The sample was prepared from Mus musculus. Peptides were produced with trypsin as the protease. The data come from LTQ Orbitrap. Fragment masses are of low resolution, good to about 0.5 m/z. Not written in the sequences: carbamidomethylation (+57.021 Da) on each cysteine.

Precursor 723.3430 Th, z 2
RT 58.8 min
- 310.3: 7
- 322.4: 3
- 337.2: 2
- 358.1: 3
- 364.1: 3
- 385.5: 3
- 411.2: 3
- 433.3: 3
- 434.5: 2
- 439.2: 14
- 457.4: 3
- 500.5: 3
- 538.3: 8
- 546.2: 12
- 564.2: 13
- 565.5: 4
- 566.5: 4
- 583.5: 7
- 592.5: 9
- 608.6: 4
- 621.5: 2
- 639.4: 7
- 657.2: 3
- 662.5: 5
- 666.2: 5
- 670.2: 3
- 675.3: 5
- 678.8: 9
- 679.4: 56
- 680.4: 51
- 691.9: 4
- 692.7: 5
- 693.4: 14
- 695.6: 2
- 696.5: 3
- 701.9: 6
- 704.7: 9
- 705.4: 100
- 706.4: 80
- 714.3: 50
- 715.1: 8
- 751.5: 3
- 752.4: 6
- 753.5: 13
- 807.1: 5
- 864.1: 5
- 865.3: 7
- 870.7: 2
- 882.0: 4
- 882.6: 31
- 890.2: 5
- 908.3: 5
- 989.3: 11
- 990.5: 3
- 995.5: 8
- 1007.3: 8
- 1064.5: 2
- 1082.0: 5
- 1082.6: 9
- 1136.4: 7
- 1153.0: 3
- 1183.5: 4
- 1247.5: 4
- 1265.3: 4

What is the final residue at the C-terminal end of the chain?
Arginine (R)

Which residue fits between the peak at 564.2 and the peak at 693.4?
The match is glutamate (E): gap 129.2, residue mass 129.0.

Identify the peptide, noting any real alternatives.
DFTSLENTVEER[Label:13C(6)]
Match probability: 0.99
Alternative assignments: none close

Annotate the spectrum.
y2 at 310.3 | b3 at 364.1 | b4-H2O at 433.3 | y3 at 439.2 | y4 at 538.3 | b5-H2O at 546.2 | b5 at 564.2 | y10^2+ at 592.5 | y5 at 639.4 | b6-H2O at 675.3 | b6 at 693.4 | prec-H2O^2+ at 714.3 | y6 at 753.5 | y7 at 882.6 | b8 at 908.3 | b9-NH3 at 990.5 | y8 at 995.5 | y9-H2O at 1064.5 | y9 at 1082.6 | y10 at 1183.5 | b11-H2O at 1247.5

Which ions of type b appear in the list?
b3, b5, b6 and b8.